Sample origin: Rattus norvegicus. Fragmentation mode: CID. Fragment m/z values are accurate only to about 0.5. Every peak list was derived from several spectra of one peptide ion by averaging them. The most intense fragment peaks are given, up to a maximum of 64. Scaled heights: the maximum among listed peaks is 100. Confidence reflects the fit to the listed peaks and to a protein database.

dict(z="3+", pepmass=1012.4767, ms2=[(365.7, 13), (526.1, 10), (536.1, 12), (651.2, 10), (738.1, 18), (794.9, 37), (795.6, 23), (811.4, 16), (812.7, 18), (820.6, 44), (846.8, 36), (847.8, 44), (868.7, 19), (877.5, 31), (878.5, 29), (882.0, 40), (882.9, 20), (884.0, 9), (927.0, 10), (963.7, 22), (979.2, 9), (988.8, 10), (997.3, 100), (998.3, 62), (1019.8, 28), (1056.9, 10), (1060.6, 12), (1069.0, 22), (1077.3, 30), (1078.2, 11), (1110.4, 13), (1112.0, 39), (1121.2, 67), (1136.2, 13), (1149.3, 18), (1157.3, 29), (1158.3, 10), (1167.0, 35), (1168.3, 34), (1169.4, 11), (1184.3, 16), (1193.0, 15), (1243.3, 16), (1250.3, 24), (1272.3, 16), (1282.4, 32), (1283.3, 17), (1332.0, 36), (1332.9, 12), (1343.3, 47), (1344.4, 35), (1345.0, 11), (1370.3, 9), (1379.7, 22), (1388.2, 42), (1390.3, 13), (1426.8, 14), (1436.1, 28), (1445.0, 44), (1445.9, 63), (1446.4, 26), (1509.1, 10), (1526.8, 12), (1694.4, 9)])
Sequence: HYTVGSYDSFDAPSLIDGIDSGSDYIIK
Confidence in the match: near certain
Could also be: none
Modifications: none; Monoisotopic mass: 3034.4084 Da; Source protein: SH3 and multiple ankyrin repeat domains protein 1 (Shank1, Q9WV48); Protein positions: 633-660
Annotated peaks: y4 536.1; y5 651.2; y6 738.1; b15++ 820.6; y16++ 846.8; b16++ 877.5; y17++ 882.0; y9-H2O 979.2; y9 997.3; y9 isotope 998.3; b19++ 1019.8; y20++ 1056.9; b20++ 1077.3; y10 1110.4; b21-H2O++ 1112.0; b21++ 1121.2; b22++ or y11-H2O 1149.3; b10 1157.3; b10 isotope 1158.3; b23++ 1193.0; b24++ 1250.3; b11 1272.3; y12 1282.4; y12 isotope 1283.3; b25++ 1332.0; b12 1343.3; b12 isotope 1344.4; b26++ 1388.2; b27-H2O++ 1436.1; b27++ 1445.0